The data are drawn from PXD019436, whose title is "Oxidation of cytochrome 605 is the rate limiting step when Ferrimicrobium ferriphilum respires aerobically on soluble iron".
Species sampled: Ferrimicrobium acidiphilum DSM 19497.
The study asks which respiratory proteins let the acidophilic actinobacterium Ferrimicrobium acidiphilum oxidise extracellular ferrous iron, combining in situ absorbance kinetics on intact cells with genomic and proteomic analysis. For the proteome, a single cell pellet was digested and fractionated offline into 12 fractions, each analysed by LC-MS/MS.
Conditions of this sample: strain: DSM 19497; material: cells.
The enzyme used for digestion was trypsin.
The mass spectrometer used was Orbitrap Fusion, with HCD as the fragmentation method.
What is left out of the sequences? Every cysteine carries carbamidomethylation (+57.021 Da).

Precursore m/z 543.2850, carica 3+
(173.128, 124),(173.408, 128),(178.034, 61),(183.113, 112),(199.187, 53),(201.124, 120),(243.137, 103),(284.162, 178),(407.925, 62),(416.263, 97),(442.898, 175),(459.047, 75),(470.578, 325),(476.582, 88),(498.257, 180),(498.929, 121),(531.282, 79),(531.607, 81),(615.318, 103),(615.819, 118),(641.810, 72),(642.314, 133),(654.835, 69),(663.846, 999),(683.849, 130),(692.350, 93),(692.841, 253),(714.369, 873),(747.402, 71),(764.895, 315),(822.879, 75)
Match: VTTPTREPSQDLQR
Assignment confidence: probable
PTMs: none; Monoisotopic mass: 1626.8325 Da; Share of listed intensity explained: 62%; Cleavages seen: 5 of 13; Protein match: Penicillin-binding protein 4 (pbpE, A0A0D8FQP7); Taxon: Ferrimicrobium acidiphilum; Neutral mass: 1626.833 Da; Termini: one end was not made by the enzyme
Peak identities: 663.846 y11(2+); 714.369 y12(2+); 764.895 y13(2+); 284.162 b3-18; 442.898 y11(3+); 173.128 a2; 201.124 b2; 615.819 y10(2+) isotope; 183.113 b2-18; 615.318 y10(2+); 416.263 y3; 476.582 y12(3+); 654.835 b12-17(2+)